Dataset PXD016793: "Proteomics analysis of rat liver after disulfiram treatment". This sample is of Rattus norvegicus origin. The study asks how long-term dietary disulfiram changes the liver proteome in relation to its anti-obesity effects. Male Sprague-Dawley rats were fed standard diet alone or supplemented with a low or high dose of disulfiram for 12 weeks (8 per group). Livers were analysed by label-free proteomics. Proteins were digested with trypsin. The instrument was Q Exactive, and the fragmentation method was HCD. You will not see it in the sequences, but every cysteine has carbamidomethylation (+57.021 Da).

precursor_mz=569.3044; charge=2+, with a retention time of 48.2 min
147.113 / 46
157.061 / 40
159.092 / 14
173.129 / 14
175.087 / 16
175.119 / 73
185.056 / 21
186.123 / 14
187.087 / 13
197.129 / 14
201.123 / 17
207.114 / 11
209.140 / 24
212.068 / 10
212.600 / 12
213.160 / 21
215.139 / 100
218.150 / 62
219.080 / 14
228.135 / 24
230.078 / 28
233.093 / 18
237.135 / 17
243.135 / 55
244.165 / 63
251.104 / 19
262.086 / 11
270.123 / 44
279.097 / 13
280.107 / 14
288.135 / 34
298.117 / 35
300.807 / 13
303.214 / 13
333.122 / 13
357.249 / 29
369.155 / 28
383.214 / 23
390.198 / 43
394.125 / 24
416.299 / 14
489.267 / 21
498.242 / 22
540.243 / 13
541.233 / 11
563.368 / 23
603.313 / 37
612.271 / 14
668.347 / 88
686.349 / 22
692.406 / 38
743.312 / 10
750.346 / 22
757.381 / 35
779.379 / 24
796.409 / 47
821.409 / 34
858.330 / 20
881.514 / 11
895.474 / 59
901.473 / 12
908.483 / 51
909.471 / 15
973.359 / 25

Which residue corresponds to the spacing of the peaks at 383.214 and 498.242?
The gap amounts to 115.028; the matching residue is aspartate (D) at residue mass 115.027.

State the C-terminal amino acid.
It is arginine (R).

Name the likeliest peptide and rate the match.
EIVQGIDAHR
Est. probability: 0.99

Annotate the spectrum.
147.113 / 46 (?)
157.061 / 40 (?)
159.092 / 14 (?)
173.129 / 14 (?)
175.087 / 16 (?)
175.119 / 73 (y1)
185.056 / 21 (?)
186.123 / 14 (?)
187.087 / 13 (?)
197.129 / 14 (?)
201.123 / 17 (?)
207.114 / 11 (?)
209.140 / 24 (?)
212.068 / 10 (?)
212.600 / 12 (?)
213.160 / 21 (?)
215.139 / 100 (a2)
218.150 / 62 (?)
219.080 / 14 (?)
228.135 / 24 (?)
230.078 / 28 (?)
233.093 / 18 (?)
237.135 / 17 (?)
243.135 / 55 (b2)
244.165 / 63 (?)
251.104 / 19 (?)
262.086 / 11 (?)
270.123 / 44 (?)
279.097 / 13 (?)
280.107 / 14 (?)
288.135 / 34 (?)
298.117 / 35 (?)
300.807 / 13 (?)
303.214 / 13 (?)
333.122 / 13 (?)
357.249 / 29 (?)
369.155 / 28 (?)
383.214 / 23 (y3)
390.198 / 43 (?)
394.125 / 24 (?)
416.299 / 14 (?)
489.267 / 21 (?)
498.242 / 22 (y4)
540.243 / 13 (?)
541.233 / 11 (?)
563.368 / 23 (?)
603.313 / 37 (?)
612.271 / 14 (?)
668.347 / 88 (y6)
686.349 / 22 (?)
692.406 / 38 (?)
743.312 / 10 (?)
750.346 / 22 (?)
757.381 / 35 (?)
779.379 / 24 (y7-NH3)
796.409 / 47 (y7)
821.409 / 34 (?)
858.330 / 20 (?)
881.514 / 11 (?)
895.474 / 59 (y8)
901.473 / 12 (?)
908.483 / 51 (?)
909.471 / 15 (?)
973.359 / 25 (?)
Likely co-fragmented peptide: DNSEEFLKR, charge 2, m/z 569.28; its peaks: b2 230.08, y2 303.21, y3 416.30, y4 563.37, y5 692.41, y7 908.48